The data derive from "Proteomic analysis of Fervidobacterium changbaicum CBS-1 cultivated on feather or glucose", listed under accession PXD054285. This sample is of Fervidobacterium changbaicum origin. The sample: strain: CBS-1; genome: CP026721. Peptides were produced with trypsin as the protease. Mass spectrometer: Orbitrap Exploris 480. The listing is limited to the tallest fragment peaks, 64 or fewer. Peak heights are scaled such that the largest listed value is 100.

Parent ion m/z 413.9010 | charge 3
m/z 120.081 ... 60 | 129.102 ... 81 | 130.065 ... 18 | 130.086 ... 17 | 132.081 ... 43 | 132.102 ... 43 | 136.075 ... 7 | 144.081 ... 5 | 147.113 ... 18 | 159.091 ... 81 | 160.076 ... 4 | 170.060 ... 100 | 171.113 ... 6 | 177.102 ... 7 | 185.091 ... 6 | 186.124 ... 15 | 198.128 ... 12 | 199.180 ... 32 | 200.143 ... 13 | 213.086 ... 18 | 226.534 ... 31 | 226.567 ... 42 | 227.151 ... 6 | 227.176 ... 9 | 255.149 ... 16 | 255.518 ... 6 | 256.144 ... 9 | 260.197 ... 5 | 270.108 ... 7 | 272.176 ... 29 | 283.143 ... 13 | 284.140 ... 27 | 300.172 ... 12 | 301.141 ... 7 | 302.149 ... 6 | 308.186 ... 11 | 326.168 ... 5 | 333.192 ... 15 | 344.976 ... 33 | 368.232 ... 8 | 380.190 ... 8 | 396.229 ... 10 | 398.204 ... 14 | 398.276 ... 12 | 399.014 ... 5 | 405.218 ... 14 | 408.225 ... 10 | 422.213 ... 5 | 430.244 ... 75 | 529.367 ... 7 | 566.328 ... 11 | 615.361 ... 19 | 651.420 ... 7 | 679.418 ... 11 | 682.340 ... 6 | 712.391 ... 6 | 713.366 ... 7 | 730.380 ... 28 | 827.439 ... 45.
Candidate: WLLPDGKPWK (0.99)
Modifications: none
Chemical formula: C62H90N14O13
Precursor mass error: -0.0 ppm
Protein's organism: Fervidobacterium changbaicum
Marked peaks: {"y1": 147.113, "y2": 333.192, "y3": 430.244, "y5": 615.361, "y5++": 308.186, "y7": 827.439, "b2": 300.172, "y1-H2O": 129.102, "y1-NH3": 130.086, "y6-NH3": 713.366, "y7-H2O++": 405.218, "a2": 272.176, "p-NH3+++": 408.225, "int. PDG": 270.108, "int. PDGK": 398.204, "Imm-W": 159.091}